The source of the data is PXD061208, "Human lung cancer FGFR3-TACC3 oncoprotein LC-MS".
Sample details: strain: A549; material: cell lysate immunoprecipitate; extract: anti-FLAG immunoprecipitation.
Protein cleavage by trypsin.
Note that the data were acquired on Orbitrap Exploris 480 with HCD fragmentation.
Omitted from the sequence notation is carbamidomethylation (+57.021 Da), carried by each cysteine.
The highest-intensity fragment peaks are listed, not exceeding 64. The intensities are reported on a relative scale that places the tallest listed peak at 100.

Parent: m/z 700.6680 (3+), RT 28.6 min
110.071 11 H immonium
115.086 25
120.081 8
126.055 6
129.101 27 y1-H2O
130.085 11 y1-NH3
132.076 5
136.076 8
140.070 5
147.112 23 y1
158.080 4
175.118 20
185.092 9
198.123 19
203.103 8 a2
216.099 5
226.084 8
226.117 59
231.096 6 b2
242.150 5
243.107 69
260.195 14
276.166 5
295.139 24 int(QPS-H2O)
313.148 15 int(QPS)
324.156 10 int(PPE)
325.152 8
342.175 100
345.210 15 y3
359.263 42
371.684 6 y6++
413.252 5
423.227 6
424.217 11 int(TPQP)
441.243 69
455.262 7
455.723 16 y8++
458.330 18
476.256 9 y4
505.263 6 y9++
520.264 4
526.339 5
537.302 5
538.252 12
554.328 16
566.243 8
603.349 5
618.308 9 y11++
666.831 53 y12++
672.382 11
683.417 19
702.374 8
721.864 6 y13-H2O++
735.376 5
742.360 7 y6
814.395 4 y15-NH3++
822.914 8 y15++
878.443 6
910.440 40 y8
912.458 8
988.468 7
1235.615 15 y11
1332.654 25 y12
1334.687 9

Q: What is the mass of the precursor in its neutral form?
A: Using (m/z − 1.00728) × 3, the mass is 2098.982 Da.

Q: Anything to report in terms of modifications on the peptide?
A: No.

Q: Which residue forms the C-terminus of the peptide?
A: Lysine (K)

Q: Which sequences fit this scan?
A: ETPQPSQPPEVPAHEMPTK
Conf.: very strong

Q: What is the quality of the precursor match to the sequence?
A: By calculation the m/z is 700.6737, which means an error of -8.2 ppm.

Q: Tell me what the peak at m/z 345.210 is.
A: m/z 345.210 is due to y3, that is, the last 3 residues (PTK), charge 1+.